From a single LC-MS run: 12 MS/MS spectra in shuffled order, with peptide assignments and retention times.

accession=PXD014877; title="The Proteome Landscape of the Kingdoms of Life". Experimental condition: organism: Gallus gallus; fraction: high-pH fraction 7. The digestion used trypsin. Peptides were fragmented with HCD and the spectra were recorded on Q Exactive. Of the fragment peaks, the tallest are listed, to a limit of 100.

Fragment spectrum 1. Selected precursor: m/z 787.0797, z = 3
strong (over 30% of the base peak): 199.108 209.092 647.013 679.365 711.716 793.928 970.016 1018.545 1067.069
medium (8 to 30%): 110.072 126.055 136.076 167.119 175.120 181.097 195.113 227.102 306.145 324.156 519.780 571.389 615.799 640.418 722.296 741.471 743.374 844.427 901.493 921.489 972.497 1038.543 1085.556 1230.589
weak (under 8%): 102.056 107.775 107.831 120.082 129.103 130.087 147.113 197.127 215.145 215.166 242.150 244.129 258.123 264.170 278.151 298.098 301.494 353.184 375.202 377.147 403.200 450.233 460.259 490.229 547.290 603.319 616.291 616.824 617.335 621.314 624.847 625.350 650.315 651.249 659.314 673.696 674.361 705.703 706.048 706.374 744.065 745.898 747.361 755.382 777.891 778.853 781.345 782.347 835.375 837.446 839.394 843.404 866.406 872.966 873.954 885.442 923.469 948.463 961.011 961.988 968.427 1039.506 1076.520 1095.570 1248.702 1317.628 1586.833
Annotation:
102.056: a1
110.072: imm. H
167.119: internal PP-CO
175.120: y1
195.113: internal PP
197.127: internal PV
199.108: a2
209.092: b2-H2O
227.102: b2
298.098: internal HC[Carbamidomethyl]
306.145: b3-H2O
324.156: b3
353.184: internal PPAS
403.200: b4-H2O
450.233: internal PPPAS
460.259: internal PPPPA
519.780: y9²⁺
547.290: internal PPPPAS
624.847: y11²⁺
625.350: y11²⁺ M+1
640.418: y6
679.365: y20³⁺
711.716: y21³⁺
741.471: y7
744.065: y22³⁺
755.382: b8-H2O
793.928: y15²⁺
837.446: y16²⁺
872.966: y17²⁺
901.493: y8
921.489: y18²⁺
961.011: y19-H2O²⁺
970.016: y19²⁺
1018.545: y20²⁺
1038.543: y9
1067.069: y21²⁺
1248.702: y11
1586.833: y15
Candidate: EPPPPPASPGPSPLHC[Carbamidomethyl]TPVGVIR
How sure: 99%
Could also be: none
Elution time: 116.2 minutes

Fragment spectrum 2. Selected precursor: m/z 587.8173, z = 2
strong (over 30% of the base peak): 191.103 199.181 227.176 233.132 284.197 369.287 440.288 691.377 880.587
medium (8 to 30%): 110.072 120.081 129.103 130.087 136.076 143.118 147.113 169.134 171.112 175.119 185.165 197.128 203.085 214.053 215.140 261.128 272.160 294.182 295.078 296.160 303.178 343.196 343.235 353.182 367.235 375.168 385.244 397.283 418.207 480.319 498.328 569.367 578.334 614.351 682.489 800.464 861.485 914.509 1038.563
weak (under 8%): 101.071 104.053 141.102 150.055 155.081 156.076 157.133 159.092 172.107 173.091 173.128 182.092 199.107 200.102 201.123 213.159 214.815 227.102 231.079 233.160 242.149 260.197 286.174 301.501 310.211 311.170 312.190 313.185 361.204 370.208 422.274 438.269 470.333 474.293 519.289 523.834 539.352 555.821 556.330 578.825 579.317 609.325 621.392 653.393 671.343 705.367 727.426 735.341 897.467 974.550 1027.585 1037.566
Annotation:
104.053: imm. M
120.081: imm. F
129.103: y1-H2O
130.087: y1-NH3
147.113: y1
197.128: b2-CH4SO
233.132: a2
261.128: b2
311.170: b3-CH4SO
343.235: y3
375.168: b3
422.274: y4-H2O
440.288: y4
539.352: y5
555.821: prec-CH4SO²⁺
653.393: y6
735.341: b6
800.464: y7
897.467: y8-NH3
914.509: y8
1027.585: y9
Candidate: M[Oxidation]LNFNVPPVK
How sure: 99%
Could also be: none
Looks chimeric with: QALGIPAAASFK/2 at m/z 587.34, with b2 200.102, y2 294.182, b3 313.185, b4 370.208, y7 691.377, y9 861.485
Elution time: 117.3 minutes

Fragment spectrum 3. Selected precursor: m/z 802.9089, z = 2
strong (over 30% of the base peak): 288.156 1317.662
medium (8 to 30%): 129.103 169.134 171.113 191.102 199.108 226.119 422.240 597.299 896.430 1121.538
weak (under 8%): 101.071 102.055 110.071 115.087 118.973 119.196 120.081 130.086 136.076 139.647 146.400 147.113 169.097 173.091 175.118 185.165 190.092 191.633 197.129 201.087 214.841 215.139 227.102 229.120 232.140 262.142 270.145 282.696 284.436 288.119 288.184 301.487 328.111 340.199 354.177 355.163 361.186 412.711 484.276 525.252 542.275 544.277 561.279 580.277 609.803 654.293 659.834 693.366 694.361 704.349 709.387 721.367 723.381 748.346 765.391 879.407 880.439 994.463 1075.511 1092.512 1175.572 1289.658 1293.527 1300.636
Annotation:
101.071: imm. Q
102.055: imm. E
169.097: internal PA
169.134: internal PV-CO
171.113: internal PT-CO
173.091: y2-H2O
191.102: y2
197.129: internal PV
199.108: internal PT
226.119: b3-NH3
227.102: internal PE
270.145: y3-H2O
288.156: y3
340.199: b4
355.163: internal PEQ
422.240: internal PQPV
484.276: y5
525.252: internal PAMPQ
561.279: b11²⁺
580.277: b6-NH3
597.299: b6
609.803: b12²⁺
654.293: internal PEQPAM
694.361: b7
709.387: y7
765.391: b8
879.407: b9-NH3
896.430: b9
1121.538: b11
1300.636: b13-NH3
1317.662: b13
Candidate: GGKPEQPAMPQPVPTA
How sure: 99%
Could also be: none
Elution time: 86.9 minutes

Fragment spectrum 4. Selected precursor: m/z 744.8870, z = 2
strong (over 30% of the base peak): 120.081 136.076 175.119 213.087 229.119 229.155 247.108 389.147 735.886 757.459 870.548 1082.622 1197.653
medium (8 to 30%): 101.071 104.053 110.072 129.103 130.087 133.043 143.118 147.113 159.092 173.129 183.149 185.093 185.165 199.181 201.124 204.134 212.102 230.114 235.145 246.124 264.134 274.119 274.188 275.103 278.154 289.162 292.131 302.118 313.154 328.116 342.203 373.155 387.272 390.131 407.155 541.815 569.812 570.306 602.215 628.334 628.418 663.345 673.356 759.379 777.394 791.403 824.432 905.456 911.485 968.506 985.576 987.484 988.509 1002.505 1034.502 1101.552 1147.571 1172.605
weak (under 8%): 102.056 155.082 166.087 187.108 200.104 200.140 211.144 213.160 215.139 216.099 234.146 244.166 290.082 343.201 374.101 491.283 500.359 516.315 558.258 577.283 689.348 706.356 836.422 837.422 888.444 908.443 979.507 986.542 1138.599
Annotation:
101.071: a1
102.056: imm. E
136.076: imm. Y
175.119: y1
185.093: internal DP-CO
185.165: internal LV-CO
201.124: internal DL-CO
213.087: internal DP
213.160: internal LV
229.119: internal DL
264.134: a2
274.119: b2-H2O
274.188: y2
275.103: b2-NH3
292.131: b2
328.116: internal DPD
387.272: y3
389.147: b3-H2O
390.131: b3-NH3
407.155: b3
500.359: y4
541.815: y9²⁺
602.215: b5-NH3
628.418: y5
735.886: prec-H2O²⁺
757.459: y6
870.548: y7
985.576: y8
1082.622: y9
1197.653: y10
Candidate: QYDPDLEQLLVR
How sure: 99%
Could also be: none
Elution time: 152.2 minutes

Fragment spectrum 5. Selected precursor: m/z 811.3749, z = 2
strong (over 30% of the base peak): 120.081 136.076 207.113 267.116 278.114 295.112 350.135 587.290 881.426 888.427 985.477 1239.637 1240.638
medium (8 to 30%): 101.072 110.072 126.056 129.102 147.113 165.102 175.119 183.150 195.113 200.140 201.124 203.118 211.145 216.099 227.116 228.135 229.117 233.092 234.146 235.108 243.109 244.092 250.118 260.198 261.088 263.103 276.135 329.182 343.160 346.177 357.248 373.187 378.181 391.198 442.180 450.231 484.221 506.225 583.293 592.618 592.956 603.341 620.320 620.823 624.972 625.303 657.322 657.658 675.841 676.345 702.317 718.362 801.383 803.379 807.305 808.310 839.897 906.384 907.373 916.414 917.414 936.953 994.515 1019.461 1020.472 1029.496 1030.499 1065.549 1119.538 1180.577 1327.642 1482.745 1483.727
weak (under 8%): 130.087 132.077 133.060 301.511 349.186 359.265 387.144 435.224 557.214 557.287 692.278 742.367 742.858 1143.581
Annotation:
120.081: imm. F
129.102: y1-H2O
130.087: y1-NH3
136.076: imm. Y
147.113: y1
260.198: y2
267.116: a2
295.112: b2
359.265: y3
378.181: b3-CH4SO
442.180: b3
557.214: b4
603.341: y5
718.362: y6
881.426: y7
994.515: y8
1065.549: y9
1180.577: y10
1327.642: y11
Candidate: M[Oxidation]FFDALYDEDVIK
How sure: 99%
Could also be: none
Looks chimeric with: YNLDLTNLNQPLLDVDHTSSR/3 at m/z 810.07, with y1 175.119, b2 278.114, y3 349.186, b3 391.198, y4 450.231, b4 506.225, y5 587.290, y6 702.317, y7 801.383, y8 916.414, y9 1029.496, y11 1239.637
Elution time: 164.3 minutes

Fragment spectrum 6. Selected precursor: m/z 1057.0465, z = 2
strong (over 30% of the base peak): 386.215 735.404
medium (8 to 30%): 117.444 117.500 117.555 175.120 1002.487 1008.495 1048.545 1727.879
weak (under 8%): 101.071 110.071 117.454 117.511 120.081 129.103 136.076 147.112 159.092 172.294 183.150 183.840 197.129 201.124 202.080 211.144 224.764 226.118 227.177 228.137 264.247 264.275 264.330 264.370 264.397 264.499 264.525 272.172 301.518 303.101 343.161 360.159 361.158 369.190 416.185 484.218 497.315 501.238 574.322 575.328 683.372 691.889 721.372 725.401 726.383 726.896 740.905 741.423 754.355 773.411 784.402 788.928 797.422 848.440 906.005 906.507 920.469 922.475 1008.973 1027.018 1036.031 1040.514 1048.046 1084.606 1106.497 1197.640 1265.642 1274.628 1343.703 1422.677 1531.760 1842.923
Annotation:
110.071: imm. H
175.120: y1
183.150: internal PL-CO
211.144: internal PL
227.177: internal LL
272.172: y2
303.101: b2
369.190: y3-NH3
386.215: y3
416.185: b3
484.218: y4-NH3
501.238: y4
683.372: y12-NH3²⁺
691.889: y12²⁺
726.896: y13-NH3²⁺
735.404: y13²⁺
784.402: y14-NH3²⁺
848.440: y7
906.005: y16²⁺
906.507: y16²⁺ M+1
1048.046: prec-H2O²⁺
1048.545: prec-NH3²⁺
1197.640: y10-NH3
1265.642: b11
1727.879: b15
Candidate: [Acetyl]-MELLDSPAPLRPLHDNPR
How sure: 99%
Could also be: none
Elution time: 162.2 minutes

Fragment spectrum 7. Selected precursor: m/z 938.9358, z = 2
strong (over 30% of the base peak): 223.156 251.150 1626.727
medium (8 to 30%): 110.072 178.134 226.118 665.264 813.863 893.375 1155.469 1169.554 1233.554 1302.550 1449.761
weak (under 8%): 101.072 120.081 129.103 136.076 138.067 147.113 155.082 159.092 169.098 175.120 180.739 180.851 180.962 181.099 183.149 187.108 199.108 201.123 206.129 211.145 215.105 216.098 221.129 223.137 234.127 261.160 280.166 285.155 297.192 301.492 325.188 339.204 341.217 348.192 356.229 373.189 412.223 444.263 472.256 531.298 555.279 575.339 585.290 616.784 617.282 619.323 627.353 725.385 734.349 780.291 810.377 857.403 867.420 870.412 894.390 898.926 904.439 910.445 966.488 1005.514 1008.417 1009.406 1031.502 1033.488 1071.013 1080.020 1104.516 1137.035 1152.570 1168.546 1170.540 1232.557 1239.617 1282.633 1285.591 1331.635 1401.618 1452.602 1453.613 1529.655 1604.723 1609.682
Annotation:
101.072: imm. Q
110.072: imm. H
120.081: imm. F
155.082: internal PG
175.120: y1
183.149: internal IP-CO
211.145: internal IP
223.156: a2
226.118: internal PGA
251.150: b2
325.188: internal PGAV
339.204: internal IPGA
472.256: internal PGAVF
575.339: b6
619.323: internal PGAVFF
665.264: y5
780.291: y6
813.863: y14²⁺
870.412: y15²⁺
893.375: y7
966.488: b9-H2O
1008.417: y8
1155.469: y9
1302.550: y10
1401.618: y11
1529.655: y13
1609.682: y14-NH3
1626.727: y14
Candidate: HIPGAVFFDIDQC[Carbamidomethyl]SDR
How sure: 99%
Could also be: none
Elution time: 143.5 minutes

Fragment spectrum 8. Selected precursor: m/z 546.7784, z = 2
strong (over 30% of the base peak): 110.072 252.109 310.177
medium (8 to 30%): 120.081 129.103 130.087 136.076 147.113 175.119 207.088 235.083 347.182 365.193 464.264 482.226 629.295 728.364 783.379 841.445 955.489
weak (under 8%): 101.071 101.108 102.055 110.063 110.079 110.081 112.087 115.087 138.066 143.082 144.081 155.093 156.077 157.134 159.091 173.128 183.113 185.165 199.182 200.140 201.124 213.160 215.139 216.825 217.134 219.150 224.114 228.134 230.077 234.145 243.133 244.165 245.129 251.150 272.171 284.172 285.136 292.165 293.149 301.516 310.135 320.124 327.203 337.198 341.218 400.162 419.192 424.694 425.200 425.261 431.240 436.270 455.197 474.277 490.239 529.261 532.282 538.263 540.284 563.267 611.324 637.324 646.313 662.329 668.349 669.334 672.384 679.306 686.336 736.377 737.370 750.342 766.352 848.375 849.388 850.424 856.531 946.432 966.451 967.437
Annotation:
101.108: imm. K
110.072: imm. H
120.081: imm. F
129.103: y1-H2O
130.087: y1-NH3
136.076: imm. Y
147.113: y1
185.165: internal IV-CO
200.140: internal NI-CO
213.160: internal IV
224.114: a2
228.134: internal NI
235.083: b2-NH3
252.109: b2
292.165: y2-H2O
293.149: y2-NH3
310.177: y2
320.124: internal FGD
327.203: internal NIV
337.198: a3
347.182: b3-H2O
365.193: b3
419.192: internal VFGD
425.200: y3
436.270: a4
464.264: b4
482.226: y4
538.263: prec-NH3²⁺
611.324: b5
629.295: y5
668.349: b6
728.364: y6
766.352: b7-NH3
783.379: b7
841.445: y7
946.432: b8
955.489: y8
Candidate: HNIVFGDYK
How sure: 99%
Could also be: none
Elution time: 73.0 minutes

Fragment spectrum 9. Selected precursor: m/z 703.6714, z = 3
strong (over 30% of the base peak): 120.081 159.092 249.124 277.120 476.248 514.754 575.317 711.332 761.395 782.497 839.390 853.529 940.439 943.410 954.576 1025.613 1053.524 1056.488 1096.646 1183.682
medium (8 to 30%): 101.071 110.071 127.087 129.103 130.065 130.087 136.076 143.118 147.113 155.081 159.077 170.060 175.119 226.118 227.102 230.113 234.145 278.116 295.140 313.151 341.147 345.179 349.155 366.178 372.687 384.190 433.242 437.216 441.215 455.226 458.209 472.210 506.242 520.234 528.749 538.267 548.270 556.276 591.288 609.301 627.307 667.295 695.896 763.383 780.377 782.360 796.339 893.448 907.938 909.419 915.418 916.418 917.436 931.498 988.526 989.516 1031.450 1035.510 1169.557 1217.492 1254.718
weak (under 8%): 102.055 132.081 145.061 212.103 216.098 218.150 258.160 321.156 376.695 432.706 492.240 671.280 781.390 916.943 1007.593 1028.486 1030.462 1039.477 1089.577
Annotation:
102.055: imm. E
110.071: imm. H
120.081: imm. F
129.103: y1-H2O
130.087: y1-NH3
136.076: imm. Y
147.113: y1
212.103: internal TGA-H2O
218.150: y2
230.113: internal TGA
249.124: a2
277.120: b2
341.147: internal EPN
433.242: y4
472.210: b8²⁺
520.234: b9-NH3²⁺
528.749: b9²⁺
548.270: y5
627.307: b11-NH3²⁺
667.295: internal PNHGNF
711.332: y6
782.360: y7
796.339: b7
839.390: y8
907.938: y17-H2O²⁺
915.418: a8
916.418: a8 M+1
916.943: y17²⁺
917.436: y17²⁺ M+1
940.439: y9
943.410: b8
1035.510: y10-H2O
1039.477: b9-NH3
1053.524: y10
1056.488: b9
Candidate: FEPNHGNFLLTGAYDNTAK
How sure: 99%
Could also be: none
Elution time: 115.9 minutes

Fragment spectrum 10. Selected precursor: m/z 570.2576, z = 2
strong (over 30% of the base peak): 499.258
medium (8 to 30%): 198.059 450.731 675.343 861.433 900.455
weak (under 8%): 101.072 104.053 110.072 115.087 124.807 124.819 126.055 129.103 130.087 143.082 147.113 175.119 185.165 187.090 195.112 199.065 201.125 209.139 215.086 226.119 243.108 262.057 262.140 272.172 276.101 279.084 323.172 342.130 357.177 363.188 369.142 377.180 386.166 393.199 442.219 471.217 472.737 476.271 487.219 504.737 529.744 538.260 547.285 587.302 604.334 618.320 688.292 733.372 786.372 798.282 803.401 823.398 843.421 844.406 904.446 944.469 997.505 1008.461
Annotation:
101.072: imm. Q
104.053: imm. M
129.103: y1-H2O
130.087: y1-NH3
147.113: y1
215.086: b2-CH4SO
262.140: y2
279.084: b2
363.188: y3
472.737: y8-CH4SO²⁺
476.271: y4
504.737: y8²⁺
538.260: prec-CH4SO²⁺
587.302: y5-NH3
604.334: y5
733.372: y6
843.421: y7-H2O
844.406: y7-NH3
861.433: y7
944.469: y8-CH4SO
1008.461: y8
Candidate: MM[Oxidation]QEQITDK
How sure: 98%
Could also be: none
Looks chimeric with: AAPPQGAAVSDR/2 at m/z 570.29, with b2 143.082, y1 175.119, y3 377.180, y5 547.285, y6 618.320, y7 675.343, y8 803.401, y9 900.455, y10 997.505
Elution time: 36.0 minutes

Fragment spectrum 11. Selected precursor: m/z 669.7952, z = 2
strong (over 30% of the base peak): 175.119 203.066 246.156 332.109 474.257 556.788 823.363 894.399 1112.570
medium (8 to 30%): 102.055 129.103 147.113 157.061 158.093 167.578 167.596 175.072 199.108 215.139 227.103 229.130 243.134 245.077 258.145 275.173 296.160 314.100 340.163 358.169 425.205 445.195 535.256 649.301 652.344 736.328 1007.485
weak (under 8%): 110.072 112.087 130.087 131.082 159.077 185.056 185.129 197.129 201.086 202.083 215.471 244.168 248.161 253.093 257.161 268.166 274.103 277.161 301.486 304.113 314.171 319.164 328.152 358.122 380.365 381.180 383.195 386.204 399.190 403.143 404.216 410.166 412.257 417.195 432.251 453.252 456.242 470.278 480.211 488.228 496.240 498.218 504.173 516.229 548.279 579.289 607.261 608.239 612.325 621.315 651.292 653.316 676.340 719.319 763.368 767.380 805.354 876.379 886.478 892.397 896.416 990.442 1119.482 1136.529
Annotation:
102.055: imm. E
129.103: y1-H2O
130.087: y1-NH3
131.082: internal AS-CO
147.113: y1
159.077: internal AS
175.072: a2
185.056: b2-H2O
185.129: internal LA
202.083: internal SN
203.066: b2
215.139: internal EL-CO
243.134: internal EL
245.077: internal DE
257.161: y2-H2O
258.145: y2-NH3
275.173: y2
296.160: internal ELA-H2O
304.113: a3
314.100: b3-H2O
314.171: internal ELA
332.109: b3
386.204: y3-H2O
404.216: y3
445.195: b4
498.218: b5-H2O
516.229: b5
535.256: y4
649.301: y5
736.328: y6
805.354: y7-H2O
823.363: y7
894.399: y8
1007.485: y9
1136.529: y10
Candidate: SDELASSNMEQK
How sure: 99%
Could also be: none
Elution time: 44.4 minutes

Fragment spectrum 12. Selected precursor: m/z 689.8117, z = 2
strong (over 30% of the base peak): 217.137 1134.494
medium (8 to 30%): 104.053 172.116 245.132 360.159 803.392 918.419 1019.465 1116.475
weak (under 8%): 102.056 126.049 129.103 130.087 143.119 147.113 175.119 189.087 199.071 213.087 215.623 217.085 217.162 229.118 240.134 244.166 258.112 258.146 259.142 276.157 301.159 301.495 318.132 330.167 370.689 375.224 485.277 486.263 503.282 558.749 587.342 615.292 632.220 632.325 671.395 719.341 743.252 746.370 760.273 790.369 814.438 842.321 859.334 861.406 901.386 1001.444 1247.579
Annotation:
102.056: imm. E
104.053: imm. M
129.103: y1-H2O
130.087: y1-NH3
147.113: y1
217.137: a2
229.118: internal LD
245.132: b2
258.146: y2-H2O
276.157: y2
330.167: internal LDT
360.159: b3
375.224: y3
485.277: y4-H2O
503.282: y4
558.749: y10-H2O²⁺
632.325: y5
746.370: y6
803.392: y7
901.386: y8-NH3
918.419: y8
1019.465: y9
1116.475: y10-H2O
1134.494: y10
1247.579: y11
Candidate: MLDTDGNEQVEK
How sure: 99%
Could also be: none
Elution time: 50.3 minutes